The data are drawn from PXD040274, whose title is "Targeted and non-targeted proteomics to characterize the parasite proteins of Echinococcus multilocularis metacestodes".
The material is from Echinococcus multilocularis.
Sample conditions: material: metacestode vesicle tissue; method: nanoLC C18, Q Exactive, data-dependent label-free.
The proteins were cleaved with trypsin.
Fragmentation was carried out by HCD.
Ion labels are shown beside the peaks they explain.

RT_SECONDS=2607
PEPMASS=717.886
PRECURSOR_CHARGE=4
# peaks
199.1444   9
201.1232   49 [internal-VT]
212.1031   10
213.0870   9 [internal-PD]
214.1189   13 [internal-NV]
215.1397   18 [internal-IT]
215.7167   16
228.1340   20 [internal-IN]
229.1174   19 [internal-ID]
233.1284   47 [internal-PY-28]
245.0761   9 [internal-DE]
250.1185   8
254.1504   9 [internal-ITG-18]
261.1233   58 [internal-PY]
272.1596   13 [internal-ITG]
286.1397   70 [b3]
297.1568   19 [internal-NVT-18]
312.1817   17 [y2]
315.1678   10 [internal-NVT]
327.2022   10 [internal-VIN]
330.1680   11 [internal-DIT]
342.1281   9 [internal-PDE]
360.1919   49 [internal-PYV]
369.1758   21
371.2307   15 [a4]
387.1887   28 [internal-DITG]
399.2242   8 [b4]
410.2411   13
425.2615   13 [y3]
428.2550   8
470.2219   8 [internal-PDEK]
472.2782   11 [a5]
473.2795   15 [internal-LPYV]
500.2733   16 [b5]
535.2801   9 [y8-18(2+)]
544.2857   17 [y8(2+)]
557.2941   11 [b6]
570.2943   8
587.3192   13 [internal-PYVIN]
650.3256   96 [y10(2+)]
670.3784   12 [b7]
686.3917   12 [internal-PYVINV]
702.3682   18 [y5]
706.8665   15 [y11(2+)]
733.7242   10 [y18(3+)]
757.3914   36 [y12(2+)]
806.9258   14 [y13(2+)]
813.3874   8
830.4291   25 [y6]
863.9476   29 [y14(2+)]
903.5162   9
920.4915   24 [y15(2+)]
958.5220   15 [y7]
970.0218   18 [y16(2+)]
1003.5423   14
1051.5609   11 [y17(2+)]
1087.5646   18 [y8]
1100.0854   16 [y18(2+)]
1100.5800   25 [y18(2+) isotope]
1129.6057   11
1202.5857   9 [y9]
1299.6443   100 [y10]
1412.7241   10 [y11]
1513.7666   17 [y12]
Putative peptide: GIDITGLPYVINVTLPDEKQNYIHR, probability 0.99
PTMs: none
Elemental formula: C130H206N34O39
Cleavages seen: 20 of 24
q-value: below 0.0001
Organism: Echinococcus multilocularis
Residues the ladder does not order: G1-D3, N21-Y22, H24-R25